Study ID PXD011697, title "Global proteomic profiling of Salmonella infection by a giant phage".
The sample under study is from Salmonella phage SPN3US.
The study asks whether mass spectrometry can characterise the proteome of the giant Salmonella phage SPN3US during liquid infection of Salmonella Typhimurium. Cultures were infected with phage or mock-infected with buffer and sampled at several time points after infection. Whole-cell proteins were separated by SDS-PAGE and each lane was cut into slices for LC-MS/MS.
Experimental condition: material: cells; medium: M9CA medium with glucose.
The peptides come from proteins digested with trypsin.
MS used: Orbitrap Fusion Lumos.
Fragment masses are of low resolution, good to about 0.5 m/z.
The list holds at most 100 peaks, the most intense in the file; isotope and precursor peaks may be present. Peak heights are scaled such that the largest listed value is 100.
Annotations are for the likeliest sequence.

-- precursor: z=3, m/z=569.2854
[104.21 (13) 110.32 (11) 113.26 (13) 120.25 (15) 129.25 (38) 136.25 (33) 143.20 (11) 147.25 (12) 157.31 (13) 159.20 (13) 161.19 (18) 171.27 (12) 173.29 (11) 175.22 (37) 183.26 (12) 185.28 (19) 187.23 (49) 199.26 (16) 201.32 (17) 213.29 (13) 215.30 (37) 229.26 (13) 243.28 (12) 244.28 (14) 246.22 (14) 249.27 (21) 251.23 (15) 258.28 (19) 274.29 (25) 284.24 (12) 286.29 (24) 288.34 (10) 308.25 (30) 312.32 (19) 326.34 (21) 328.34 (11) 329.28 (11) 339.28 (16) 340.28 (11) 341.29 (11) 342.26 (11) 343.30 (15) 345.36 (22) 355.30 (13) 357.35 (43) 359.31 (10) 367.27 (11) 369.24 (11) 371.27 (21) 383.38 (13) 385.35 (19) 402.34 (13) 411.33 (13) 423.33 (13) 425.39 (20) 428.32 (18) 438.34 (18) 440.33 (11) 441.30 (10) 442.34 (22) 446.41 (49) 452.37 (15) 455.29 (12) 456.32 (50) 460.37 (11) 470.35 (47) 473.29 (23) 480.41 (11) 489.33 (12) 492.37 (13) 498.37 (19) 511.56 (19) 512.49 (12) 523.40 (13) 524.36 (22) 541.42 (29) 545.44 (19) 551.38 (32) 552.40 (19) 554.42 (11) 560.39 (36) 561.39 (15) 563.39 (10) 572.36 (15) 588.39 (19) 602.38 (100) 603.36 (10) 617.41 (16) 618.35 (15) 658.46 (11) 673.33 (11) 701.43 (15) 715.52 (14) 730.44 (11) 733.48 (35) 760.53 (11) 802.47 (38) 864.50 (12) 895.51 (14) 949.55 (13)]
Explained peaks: 175.22 y1 +R, 288.34 y2 +L, 345.36 y3 +G, 446.41 y4 +T, 545.44 y5 +V, 602.38 y6 +G, 733.48 y7 +M, 617.41 y12^2+, 215.30 b2 +TL, 473.29 b4 +EE, 572.36 b5 +V, 730.44 b7 +TG, 423.33 b8^2+ +D, 428.32 y4-18, 715.52 y7-18, 455.29 b4-18, 554.42 b5-18, 187.23 a2, 104.21 imm M, 603.36 y6 iso1
Proposed peptide: TLEEVTGDQMGVTGLR
Estimated confidence: confident
Other possibilities: none
Elemental formula: C70H120N20O27S; Calculated mass: 1704.8352 Da; Mass error: -0.5 ppm; Intensity explained: 27%; Order not fixed by the main ion series: T1-L2, T6-G7